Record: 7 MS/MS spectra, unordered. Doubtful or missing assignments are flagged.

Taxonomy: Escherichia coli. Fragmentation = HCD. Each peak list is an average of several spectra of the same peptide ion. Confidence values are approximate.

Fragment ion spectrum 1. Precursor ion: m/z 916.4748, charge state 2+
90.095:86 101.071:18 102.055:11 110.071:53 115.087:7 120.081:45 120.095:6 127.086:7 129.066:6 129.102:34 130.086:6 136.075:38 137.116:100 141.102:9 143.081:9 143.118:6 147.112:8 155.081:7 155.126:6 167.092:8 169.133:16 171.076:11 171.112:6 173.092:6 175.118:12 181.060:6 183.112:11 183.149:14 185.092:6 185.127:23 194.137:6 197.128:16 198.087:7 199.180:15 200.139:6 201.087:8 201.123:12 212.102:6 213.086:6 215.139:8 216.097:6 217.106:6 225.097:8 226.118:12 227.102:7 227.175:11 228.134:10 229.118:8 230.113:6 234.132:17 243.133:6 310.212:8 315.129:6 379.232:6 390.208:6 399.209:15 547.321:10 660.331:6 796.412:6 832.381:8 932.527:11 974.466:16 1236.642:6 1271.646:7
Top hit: AAGDAPLSGTETTLPAPPR[Label:13C(6)15N(4)]
Assignment confidence: 90%
Organism: Escherichia coli
Peak identities:
E immonium	102.055
a2	115.087
b2	143.081
y1	185.127
b4	315.129
y3	379.232
y5	547.321
y12	1236.642

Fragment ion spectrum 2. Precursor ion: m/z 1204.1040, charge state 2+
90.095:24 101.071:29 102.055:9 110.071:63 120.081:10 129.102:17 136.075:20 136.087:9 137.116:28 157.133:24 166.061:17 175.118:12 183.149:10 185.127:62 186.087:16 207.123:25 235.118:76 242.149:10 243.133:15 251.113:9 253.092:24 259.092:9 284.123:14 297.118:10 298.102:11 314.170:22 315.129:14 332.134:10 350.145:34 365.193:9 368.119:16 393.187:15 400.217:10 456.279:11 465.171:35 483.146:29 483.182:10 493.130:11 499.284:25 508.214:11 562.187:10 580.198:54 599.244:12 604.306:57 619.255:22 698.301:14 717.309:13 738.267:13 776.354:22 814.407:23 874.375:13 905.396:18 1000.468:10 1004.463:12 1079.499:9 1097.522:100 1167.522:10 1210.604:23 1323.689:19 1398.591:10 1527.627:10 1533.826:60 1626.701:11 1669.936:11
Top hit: ASPHDDDK[Label:13C(6)15N(2)]PILLPGEWEVNTR[Label:13C(6)15N(4)]
Assignment confidence: 99%
Organism: Escherichia coli
Peak identities:
E immonium	102.055
H immonium	110.071
y1	185.127
internal PGE	284.123
internal PHD	350.145
a4	365.193
internal HDD	368.119
b4	393.187
y3	400.217
internal PHDD	465.171
internal HDDD	483.146
y4	499.284
b5	508.214
internal PHDDD	580.198
internal PGEWE	599.244
b7	738.267
y6	814.407
b8	874.375
y8	1000.468
y9	1097.522
y10	1210.604
y11	1323.689
y13	1533.826
y14	1669.936

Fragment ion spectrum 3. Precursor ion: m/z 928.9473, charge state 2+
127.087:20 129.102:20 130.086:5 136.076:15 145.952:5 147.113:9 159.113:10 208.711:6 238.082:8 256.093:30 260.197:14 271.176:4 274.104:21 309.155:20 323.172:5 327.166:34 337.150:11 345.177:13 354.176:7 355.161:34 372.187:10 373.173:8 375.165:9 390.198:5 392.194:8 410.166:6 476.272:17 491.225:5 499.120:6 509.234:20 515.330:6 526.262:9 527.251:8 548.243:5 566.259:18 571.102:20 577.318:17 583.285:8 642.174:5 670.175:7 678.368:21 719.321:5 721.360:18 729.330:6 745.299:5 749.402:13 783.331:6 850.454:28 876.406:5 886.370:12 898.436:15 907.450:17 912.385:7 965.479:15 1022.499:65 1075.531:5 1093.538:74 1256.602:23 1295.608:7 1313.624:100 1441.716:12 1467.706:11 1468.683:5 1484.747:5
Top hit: EGS[Carbamyl]VKGYAGDTATTSEIK
Assignment confidence: 99%
Organism: Escherichia coli
Peak identities:
y1-H2O	129.102
y1-NH3	130.086
Y immonium	136.076
y1	147.113
internal GDT-H2O	256.093
y2	260.197
internal GDT	274.104
y4	476.272
b5-H2O	526.262
b5-NH3	527.251
y5	577.318
b6-H2O	583.285
y6	678.368
y14++	721.360
y7	749.402
y8	850.454
y9	965.479
y10	1022.499
y11-H2O	1075.531
y11	1093.538
y12	1256.602
y13-H2O	1295.608
y13	1313.624
y14	1441.716

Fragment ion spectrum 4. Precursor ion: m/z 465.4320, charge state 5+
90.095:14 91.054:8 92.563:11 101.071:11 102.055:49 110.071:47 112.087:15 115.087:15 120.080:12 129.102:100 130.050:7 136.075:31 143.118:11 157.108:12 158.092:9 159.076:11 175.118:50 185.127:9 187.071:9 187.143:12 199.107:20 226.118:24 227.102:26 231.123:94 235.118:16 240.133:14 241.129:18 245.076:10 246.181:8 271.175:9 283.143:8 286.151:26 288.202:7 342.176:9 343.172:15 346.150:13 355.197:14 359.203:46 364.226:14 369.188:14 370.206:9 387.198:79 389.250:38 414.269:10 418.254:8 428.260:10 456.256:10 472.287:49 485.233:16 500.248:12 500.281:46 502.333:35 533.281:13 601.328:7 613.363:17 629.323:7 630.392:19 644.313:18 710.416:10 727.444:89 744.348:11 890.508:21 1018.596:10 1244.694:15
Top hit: EM[Oxidation]LLDAM[Oxidation]ENPEKYPQLTIR
Assignment confidence: 99%
Organism: Escherichia coli
Peak identities:
Q immonium	101.071
a1	102.055
R-NH3 immonium	112.087
Y immonium	136.075
y1-H2O	157.108
y1-NH3	158.092
y1	175.118
y2-NH3	271.175
y2	288.202
internal PEK	355.197
y6++	364.226
y3	389.250
y4	502.333
y5-NH3	613.363
y5	630.392
y6-NH3	710.416
y6	727.444
y7	890.508
y8	1018.596
y10	1244.694

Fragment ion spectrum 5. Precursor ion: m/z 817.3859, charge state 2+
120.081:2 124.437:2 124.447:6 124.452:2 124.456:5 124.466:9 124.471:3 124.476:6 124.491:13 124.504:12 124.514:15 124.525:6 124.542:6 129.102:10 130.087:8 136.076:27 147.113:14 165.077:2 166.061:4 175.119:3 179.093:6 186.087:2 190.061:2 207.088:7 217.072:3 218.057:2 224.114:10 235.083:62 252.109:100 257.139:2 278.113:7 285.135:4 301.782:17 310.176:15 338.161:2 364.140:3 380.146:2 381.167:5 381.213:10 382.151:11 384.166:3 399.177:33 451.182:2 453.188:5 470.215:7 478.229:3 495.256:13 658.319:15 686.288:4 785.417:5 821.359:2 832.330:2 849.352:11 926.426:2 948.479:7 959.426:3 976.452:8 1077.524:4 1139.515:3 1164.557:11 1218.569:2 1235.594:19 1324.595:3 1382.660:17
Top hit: NHFASEYI[Methyl]YNAYK
Assignment confidence: 99%
Organism: Escherichia coli
Peak identities:
F immonium	120.081
y1-H2O	129.102
y1-NH3	130.087
Y immonium	136.076
y1	147.113
internal NA	186.087
a2	224.114
b2-NH3	235.083
b2	252.109
internal HF-CO	257.139
internal YN	278.113
internal HF	285.135
y2	310.176
internal SEY	380.146
b3-H2O	381.167
y3	381.213
b3-NH3	382.151
b3	399.177
internal ASEY	451.182
b4-NH3	453.188
b4	470.215
y4-NH3	478.229
y4	495.256
y5	658.319
b6	686.288
y6	785.417
a7	821.359
b7-NH3	832.330
b7	849.352
y7	948.479
b8-NH3	959.426
b8	976.452
y8	1077.524
b9	1139.515
y9	1164.557
y10-NH3	1218.569
y10	1235.594
b11	1324.595
y11	1382.660

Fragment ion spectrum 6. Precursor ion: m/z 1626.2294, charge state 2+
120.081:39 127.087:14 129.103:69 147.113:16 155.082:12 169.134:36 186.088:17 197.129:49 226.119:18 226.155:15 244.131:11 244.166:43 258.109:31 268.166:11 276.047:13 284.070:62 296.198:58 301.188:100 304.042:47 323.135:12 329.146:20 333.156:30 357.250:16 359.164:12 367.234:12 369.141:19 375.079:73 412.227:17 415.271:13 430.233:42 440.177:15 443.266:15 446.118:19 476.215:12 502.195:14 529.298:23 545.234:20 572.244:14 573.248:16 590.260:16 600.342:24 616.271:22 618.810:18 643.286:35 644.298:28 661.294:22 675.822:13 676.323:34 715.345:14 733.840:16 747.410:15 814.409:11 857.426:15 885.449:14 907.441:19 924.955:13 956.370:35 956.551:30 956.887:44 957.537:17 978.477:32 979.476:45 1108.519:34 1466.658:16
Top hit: TVMENFVAFVDKCC[Carbamidomethyl]AADDKEAC[Carbamidomethyl]FAVEGPK
Assignment confidence: 90%
Peak identities:
F immonium	120.081
y1-H2O	129.103
y1	147.113
y2-H2O	226.155
y2	244.166
internal AAD	258.109
y3	301.188
internal DDK	359.164
y4-H2O	412.227
y4	430.233
y5	529.298
y6	600.342
y7	747.410
y8	907.441
y9	978.477

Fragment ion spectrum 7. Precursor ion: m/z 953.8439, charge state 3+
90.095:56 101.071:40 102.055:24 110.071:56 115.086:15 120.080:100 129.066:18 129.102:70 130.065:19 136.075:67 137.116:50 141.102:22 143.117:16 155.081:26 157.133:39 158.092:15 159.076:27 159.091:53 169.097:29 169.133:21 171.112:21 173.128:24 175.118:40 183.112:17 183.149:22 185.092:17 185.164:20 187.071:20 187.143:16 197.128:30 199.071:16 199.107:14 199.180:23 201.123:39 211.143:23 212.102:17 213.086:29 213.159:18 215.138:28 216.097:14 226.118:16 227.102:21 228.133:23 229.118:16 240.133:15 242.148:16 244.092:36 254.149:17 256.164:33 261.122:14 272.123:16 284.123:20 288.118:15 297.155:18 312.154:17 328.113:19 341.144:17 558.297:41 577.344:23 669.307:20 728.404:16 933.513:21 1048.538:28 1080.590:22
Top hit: LKDM[Carbamidomethyl]ALEDVLIITGELDENLFLAAR
Assignment confidence: 20%
Could also be: [Carbamidomethyl]-LKDMALEDVLIITGELDENLFLAAR (confidence 15%); LK[Carbamidomethyl]DMALEDVLIITGELDENLFLAAR (confidence 10%); something else (confidence 55%)
Peak identities under the best match:
E immonium	102.055
F immonium	120.080
y1-NH3	158.092
y1	175.118
y5	577.344
y8	933.513
y9	1048.538